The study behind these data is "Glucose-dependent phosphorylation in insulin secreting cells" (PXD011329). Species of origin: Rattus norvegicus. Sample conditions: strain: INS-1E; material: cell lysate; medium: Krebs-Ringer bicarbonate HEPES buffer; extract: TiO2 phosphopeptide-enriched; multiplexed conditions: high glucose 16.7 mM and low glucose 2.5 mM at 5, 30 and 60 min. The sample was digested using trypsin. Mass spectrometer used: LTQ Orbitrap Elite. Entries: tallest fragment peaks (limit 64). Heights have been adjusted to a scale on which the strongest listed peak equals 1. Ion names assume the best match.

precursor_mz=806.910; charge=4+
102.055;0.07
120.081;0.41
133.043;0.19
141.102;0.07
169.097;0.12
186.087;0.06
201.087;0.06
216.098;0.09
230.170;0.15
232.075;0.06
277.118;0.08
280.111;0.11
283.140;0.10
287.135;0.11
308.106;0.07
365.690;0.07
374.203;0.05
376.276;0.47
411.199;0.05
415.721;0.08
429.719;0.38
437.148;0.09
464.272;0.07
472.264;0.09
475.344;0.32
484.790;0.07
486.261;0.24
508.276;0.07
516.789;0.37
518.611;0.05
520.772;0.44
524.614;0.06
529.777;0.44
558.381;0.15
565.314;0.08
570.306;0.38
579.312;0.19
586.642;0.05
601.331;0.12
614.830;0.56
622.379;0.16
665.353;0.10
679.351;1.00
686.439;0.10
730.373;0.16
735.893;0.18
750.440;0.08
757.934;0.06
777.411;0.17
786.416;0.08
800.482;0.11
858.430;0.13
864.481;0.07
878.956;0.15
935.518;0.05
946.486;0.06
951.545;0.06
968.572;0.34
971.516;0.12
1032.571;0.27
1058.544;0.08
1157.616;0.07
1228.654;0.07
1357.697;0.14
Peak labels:
m/z 376.276: y1
m/z 475.344: y2
m/z 622.379: y3
m/z 750.440: y4
m/z 864.481: y5
m/z 935.518: y6
m/z 1032.571: y7
m/z 516.789: y7++
m/z 464.272: b2
m/z 601.331: b3
m/z 730.373: b4
m/z 365.690: b4++
m/z 858.430: b5
m/z 429.719: b5++
m/z 971.516: b6
m/z 486.261: b6++
m/z 1058.544: b7
m/z 529.777: b7++
m/z 1157.616: b8
m/z 579.312: b8++
m/z 1228.654: b9
m/z 614.830: b9++
m/z 1357.697: b10
m/z 679.351: b10++
m/z 735.893: b11++
m/z 786.416: b12++
m/z 878.956: b14++
m/z 558.381: y3-CH4SO
m/z 686.439: y4-CH4SO
m/z 800.482: y5-CH4SO
m/z 968.572: y7-CH4SO
m/z 484.790: y7-CH4SO++
m/z 508.276: y7-NH3++
m/z 520.772: b7-H2O++
m/z 570.306: b8-H2O++
m/z 777.411: b12-H2O++
m/z 141.102: int. PA-CO
m/z 169.097: int. PA
m/z 186.087: int. NA
m/z 201.087: int. AE
m/z 216.098: int. TN
m/z 232.075: int. AC(+57.02)
m/z 277.118: int. FE
m/z 280.111: int. C(+57.02)F-CO
m/z 283.140: int. PAN
m/z 287.135: int. TNA
m/z 308.106: int. C(+57.02)F
m/z 411.199: int. PANQ
m/z 437.148: int. C(+57.02)FE
m/z 102.055: imm E
m/z 120.081: imm F
m/z 133.043: imm C(cam)
m/z 230.170: cleaved tag
Ranking: {"(+229.16)-AYHEQLSVAEITNAC(+57.02)FEPANQM(+15.99)VK(+229.16)": "high, 99%"}
Chemical formula: C135[13C]8H224N34[15N]2O44S2 | Theoretical neutral mass: 3223.6048 Da | Intensity explained: 93% | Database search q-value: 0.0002 | Order taken from the database: A1-Y2, N13-A14, C15-E17